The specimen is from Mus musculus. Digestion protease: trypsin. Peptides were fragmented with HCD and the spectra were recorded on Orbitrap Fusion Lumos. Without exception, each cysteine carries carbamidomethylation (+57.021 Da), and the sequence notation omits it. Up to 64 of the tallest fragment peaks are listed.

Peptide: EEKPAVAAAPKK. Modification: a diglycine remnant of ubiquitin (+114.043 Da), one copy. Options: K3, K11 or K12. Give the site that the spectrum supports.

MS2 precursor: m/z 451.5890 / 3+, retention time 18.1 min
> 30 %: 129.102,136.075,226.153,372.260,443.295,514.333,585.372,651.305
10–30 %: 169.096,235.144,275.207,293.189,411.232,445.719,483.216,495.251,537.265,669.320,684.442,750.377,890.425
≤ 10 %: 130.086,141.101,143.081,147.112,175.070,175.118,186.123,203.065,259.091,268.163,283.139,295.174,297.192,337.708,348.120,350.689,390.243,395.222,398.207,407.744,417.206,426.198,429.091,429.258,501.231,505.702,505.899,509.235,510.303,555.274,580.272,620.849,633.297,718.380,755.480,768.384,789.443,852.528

A modification at K3 accounts for y3 at 372.260, y5 at 514.333 and y6 at 585.372, whereas one at K11 does not. There is a fit between y3 at 372.260, y5 at 514.333 and y6 at 585.372 and K3, and none between y3 at 372.260, y5 at 514.333 and y6 at 585.372 and K12. So it is K3: EEK[GG]PAVAAAPKK.

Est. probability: 99%
Peak annotations: 129.10 is y1-H2O | 130.09 is y1-NH3 | 141.10 is int. PA-CO | 143.08 is int. AA | 147.11 is y1 | 169.10 is int. PA | 226.15 is int. PK | 259.09 is b2 | 268.16 is int. PAV | 275.21 is y2 | 293.19 is y6^2 | 297.19 is int. APK | 372.26 is y3 | 411.23 is int. K[GG]PA | 443.30 is y4 | 483.22 is b3-H2O | 501.23 is b3 | 510.30 is int. K[GG]PAV | 514.33 is y5 | 580.27 is b4-H2O | 585.37 is y6 | 651.31 is b5-H2O | 669.32 is b5 | 684.44 is y7 | 750.38 is b6-H2O | 755.48 is y8 | 768.38 is b6 | 852.53 is y9